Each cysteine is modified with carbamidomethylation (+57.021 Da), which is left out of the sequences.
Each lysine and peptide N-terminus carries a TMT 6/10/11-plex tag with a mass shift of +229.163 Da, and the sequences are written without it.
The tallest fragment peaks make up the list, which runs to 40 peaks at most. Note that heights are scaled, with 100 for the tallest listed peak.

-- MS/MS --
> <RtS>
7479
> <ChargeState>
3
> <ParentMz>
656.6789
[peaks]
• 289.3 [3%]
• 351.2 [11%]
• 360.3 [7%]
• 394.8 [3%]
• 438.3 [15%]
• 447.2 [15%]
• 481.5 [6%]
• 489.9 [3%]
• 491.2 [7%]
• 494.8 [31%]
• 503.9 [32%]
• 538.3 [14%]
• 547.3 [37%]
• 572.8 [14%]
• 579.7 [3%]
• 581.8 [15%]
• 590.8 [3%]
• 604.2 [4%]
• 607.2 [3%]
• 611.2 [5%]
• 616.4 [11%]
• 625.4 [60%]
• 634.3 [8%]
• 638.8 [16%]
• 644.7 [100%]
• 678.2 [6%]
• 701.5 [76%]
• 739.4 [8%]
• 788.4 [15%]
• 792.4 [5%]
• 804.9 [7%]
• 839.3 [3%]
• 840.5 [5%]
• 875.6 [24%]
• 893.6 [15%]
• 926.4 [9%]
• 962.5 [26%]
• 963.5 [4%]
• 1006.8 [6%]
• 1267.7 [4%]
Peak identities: 289.3 -> y2 +NR | 360.3 -> y3 +A | 491.2 -> y4 +M | 604.2 -> y5 +L | 701.5 -> y6 +P | 351.2 -> y6 2+ | 394.8 -> y7 2+ +S | 438.3 -> y8 2+ +S | 962.5 -> y9 +S | 792.4 -> b4 | 893.6 -> b5 +T | 447.2 -> b5 2+ | 1006.8 -> b6 +L | 503.9 -> b6 2+ | 547.3 -> b7 2+ +S | 590.8 -> b8 2+ +S | 1267.7 -> b9 +S | 634.3 -> b9 2+ | 739.4 -> b11 2+ +PL | 804.9 -> b12 2+ +M | 840.5 -> b13 2+ +A | 581.8 -> b8-H2O 2+ | 625.4 -> b9-H2O 2+ | 538.3 -> y10 2+ or b7-H2O 2+ | 788.4 -> y7 or y14 2+ | 875.6 -> y8 or b5-H2O | 963.5 -> y9 iso1
Candidate: YWVNTLSSSPLMANR
Confidence: 0.99
Chemical formula: C85[13C]4H139N22[15N]O25S; Precursor mass error: +0.6 ppm; Share of listed intensity explained: 67%; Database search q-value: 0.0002; Protein: COP9 signalosome complex subunit 5 (PAPYR_10535, A0ABQ8U5U2); Protein's organism: Paratrimastix pyriformis; Measured neutral mass: 1967.015 Da; Order not fixed by the main ion series: Y1-N4, N14-R15

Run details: Organism of origin: Paratrimastix pyriformis. Proteolysis was carried out with trypsin. Note that the data were acquired on Orbitrap Fusion with CID fragmentation. Fragment masses are of low resolution, good to about 0.5 m/z.